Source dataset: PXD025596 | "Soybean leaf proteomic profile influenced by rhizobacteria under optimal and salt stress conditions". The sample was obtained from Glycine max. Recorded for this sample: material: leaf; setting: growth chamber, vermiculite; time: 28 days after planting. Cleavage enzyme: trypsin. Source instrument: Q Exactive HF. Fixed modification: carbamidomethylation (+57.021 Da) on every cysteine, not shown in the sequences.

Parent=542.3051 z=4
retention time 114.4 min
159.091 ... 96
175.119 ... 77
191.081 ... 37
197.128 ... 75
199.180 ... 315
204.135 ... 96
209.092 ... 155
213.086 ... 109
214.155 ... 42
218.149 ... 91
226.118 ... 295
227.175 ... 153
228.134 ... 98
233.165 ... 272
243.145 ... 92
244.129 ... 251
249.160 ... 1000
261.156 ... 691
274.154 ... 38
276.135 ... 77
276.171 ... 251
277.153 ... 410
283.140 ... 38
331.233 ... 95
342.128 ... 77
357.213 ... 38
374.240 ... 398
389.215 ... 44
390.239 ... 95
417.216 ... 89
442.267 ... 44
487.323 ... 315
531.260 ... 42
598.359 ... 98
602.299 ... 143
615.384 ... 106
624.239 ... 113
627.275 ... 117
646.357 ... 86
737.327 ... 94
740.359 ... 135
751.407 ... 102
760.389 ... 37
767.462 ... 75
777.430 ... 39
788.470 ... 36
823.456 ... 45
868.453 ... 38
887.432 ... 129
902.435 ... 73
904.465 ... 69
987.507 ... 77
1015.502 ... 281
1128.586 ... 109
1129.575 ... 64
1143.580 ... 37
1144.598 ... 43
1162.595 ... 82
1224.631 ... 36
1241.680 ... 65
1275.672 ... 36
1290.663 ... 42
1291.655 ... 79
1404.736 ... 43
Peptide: YLIFKPDREELFQILNK
P(correct): 99%
Modifications: none | Elemental formula: C103H160N24O27 | Calculated monoisotopic mass: 2165.1885 Da | Precursor mass error: +1.3 ppm | Bond coverage: 9 of 16 | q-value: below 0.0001 | Precursor neutral mass: 2165.191 Da | Residues whose order the peaks leave open: Y1-L2, F4-K5, P6-E10, N16-K17
Fragment ions: internal LI-CO = 199.180; internal PD = 213.086; internal LI = 227.175; internal LN = 228.134; y2-H2O = 243.145; y2-NH3 = 244.129; a2 = 249.160; y2 = 261.156; internal FQ = 276.135; internal FK = 276.171; b2 = 277.153; y3-NH3 = 357.213; y3 = 374.240; b3 = 390.239; y4 = 487.323; y5-NH3 = 598.359; y5 = 615.384; internal PDREE = 627.275; internal PDREEL = 740.359; y12++ = 751.407; b9-H2O = 1144.598; b10 = 1291.655; b11 = 1404.736